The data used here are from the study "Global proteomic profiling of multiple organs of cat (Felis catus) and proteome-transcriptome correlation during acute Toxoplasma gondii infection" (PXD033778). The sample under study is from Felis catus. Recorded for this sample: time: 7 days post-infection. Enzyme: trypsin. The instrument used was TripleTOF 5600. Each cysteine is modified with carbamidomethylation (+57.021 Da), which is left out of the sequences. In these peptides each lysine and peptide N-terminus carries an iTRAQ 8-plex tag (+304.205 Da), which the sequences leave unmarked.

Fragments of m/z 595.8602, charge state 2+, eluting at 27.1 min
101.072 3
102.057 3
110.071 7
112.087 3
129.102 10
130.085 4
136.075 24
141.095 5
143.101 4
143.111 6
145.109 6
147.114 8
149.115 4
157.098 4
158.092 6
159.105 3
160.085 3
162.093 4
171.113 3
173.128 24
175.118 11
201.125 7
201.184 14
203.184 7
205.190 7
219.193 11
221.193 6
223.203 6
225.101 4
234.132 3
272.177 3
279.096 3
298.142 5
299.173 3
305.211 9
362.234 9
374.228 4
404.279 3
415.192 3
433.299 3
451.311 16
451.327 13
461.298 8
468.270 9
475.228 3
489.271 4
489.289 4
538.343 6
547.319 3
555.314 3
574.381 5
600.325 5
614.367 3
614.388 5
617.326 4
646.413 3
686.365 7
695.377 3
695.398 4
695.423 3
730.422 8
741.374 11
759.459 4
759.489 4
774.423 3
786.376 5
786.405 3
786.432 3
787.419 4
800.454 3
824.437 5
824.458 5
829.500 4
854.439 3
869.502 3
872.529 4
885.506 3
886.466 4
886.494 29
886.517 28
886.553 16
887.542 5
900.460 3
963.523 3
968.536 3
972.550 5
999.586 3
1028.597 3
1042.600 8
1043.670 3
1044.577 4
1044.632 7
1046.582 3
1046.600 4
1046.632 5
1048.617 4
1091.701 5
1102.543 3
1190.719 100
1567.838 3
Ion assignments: 175.118: y1 +R | 489.271: y5 | 617.326: y6 +Q | 730.422: y7 +L | 829.500: y8 +V | 362.234: b1 +G | 461.298: b2 +V | 574.381: b3 +L | 759.459: b5 +QG | 872.529: b6 +L | 158.092: y1-NH3 | 999.586: b8-NH3 | 433.299: a2 | 112.087: imm(R-NH3) | 305.211: cleaved tag
Best match: GVLQGLSGR
Est. probability: 90%
Not ruled out: none
Mods: only the fixed ones
Calculated monoisotopic mass: 1189.7086 Da
Precursor mass error: -2.3 ppm
Explained intensity: 12%
Protein match: Elastin microfibril interfacer 1 (EMILIN1, A0ABI7XES5)
Position in protein: 199-207
Organism: Felis catus